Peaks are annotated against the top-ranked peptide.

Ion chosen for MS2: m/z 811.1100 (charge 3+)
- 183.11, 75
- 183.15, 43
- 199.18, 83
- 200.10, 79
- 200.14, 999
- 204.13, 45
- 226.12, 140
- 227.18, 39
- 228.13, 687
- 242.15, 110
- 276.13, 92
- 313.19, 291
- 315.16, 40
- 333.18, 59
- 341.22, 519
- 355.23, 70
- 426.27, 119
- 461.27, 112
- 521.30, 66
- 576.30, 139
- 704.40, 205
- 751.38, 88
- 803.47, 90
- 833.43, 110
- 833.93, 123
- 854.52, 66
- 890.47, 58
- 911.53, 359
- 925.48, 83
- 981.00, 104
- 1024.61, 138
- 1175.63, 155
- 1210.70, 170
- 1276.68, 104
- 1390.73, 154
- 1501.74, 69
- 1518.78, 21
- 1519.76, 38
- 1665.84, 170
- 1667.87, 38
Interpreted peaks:
* 204.13 = y2
* 333.18 = y3
* 461.27 = y4
* 576.30 = y5
* 704.40 = y6
* 803.47 = y7
* 1175.63 = y11
* 1276.68 = y12
* 1390.73 = y13
* 1518.78 = y14
* 1665.84 = y15
* 833.43 = y15²⁺
* 925.48 = y17²⁺
* 228.13 = b2
* 341.22 = b3
* 315.16 = y3-H2O
* 1501.74 = y14-NH3
* 751.38 = y14-NH3²⁺
* 981.00 = y18-NH3²⁺
* 200.14 = a2
* 199.18 = internal IL-CO
* 200.10 = internal QA
* 227.18 = internal IL
* 242.15 = internal IQ
* 276.13 = internal FQ
* 313.19 = internal IQA
* 355.23 = internal LIQ
* 426.27 = internal LIQA
* 833.93 = y15²⁺ iso1
Best match: NILIQAIFQNTGSEVVKDKEGK
Probability correct: 99%
Also possible: none in contention
PTMs: none
Elemental formula: C107H179N29O35
Calculated monoisotopic mass: 2430.3118 Da
Backbone bonds with an ion: 14 of 21
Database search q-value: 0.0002
Observed mass: 2430.308 Da

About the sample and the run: Taxonomy: Arabidopsis thaliana. Experimental condition: strain: Col-0; material: roots; treatment: naphthyl acetic acid; dose: 5 µM; time: 3 days after treatment (17 days growth); medium: 0.3x Murashige and Skoog, 1% sucrose, liquid; extract: anti-GFP co-immunoprecipitation of crosslinked microsomes. Proteins were digested with trypsin. Acquisition was done on Q Exactive.